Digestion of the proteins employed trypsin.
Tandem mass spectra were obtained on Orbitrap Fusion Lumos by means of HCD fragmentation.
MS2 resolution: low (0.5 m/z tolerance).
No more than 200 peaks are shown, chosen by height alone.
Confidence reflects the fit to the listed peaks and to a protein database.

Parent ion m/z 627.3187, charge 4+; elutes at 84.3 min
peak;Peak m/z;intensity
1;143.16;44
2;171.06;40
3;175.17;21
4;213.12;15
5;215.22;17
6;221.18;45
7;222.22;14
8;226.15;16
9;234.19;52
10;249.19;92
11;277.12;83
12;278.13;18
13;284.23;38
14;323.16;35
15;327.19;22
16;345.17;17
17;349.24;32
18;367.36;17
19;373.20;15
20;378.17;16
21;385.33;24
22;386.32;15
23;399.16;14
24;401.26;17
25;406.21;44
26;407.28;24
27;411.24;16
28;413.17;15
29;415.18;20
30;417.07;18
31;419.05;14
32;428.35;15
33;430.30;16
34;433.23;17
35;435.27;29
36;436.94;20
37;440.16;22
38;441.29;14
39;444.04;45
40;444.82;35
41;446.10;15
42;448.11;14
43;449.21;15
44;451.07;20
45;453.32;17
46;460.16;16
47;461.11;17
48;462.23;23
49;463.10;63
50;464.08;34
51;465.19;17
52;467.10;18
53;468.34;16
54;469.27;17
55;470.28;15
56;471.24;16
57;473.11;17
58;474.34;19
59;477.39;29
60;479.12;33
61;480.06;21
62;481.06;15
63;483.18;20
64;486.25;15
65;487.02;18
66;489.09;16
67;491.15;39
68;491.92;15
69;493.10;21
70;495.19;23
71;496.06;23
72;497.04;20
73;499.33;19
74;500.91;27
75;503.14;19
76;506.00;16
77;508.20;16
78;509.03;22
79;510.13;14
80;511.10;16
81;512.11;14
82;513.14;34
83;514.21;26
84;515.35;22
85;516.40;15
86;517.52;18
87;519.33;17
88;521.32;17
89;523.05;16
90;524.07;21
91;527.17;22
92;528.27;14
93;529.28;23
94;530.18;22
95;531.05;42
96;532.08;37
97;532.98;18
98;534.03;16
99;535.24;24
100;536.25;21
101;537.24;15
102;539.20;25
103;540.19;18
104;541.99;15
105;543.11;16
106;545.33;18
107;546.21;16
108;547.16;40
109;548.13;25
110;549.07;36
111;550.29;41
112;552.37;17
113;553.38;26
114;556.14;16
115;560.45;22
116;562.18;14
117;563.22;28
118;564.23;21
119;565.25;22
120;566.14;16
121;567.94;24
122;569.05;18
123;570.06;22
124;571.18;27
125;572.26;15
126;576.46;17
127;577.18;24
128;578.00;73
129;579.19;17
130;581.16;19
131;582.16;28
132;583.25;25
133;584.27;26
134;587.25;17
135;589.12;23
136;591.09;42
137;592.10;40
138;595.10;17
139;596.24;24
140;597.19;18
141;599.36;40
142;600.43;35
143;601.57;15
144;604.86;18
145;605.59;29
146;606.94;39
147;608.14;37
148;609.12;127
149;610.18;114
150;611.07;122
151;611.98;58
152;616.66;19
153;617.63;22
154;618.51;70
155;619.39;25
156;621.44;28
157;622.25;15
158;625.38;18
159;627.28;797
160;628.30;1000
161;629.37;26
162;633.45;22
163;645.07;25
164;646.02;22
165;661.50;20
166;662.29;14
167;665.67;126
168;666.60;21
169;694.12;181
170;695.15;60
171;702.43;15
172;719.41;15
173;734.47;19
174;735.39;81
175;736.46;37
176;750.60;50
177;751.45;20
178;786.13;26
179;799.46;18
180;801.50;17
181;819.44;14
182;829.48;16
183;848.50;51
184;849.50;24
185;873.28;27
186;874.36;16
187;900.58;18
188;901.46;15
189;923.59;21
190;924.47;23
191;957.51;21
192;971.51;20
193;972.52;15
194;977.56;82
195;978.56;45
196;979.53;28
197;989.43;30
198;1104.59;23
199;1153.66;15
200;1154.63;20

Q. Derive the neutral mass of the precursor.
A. A neutral mass of 2505.246 Da follows from (m/z − 1.00728) × 4.

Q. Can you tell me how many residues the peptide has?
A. 24 residues.

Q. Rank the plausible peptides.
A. GLLTFETSSALGPQM[Oxidation]SATVHLDSK
ID confidence: 99%

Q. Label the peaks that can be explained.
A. 171.06 = b2, 234.19 = y2, 284.23 = b3, 349.24 = y3, 385.33 = b4, 462.23 = y4, 463.10 = y13(3+), 599.36 = y5, 665.67 = y12(2+), 694.12 = y13(2+), 750.60 = y14(2+), 786.13 = y15(2+), 799.46 = y7, 923.59 = y18(2+), 957.51 = y9, 1104.59 = y10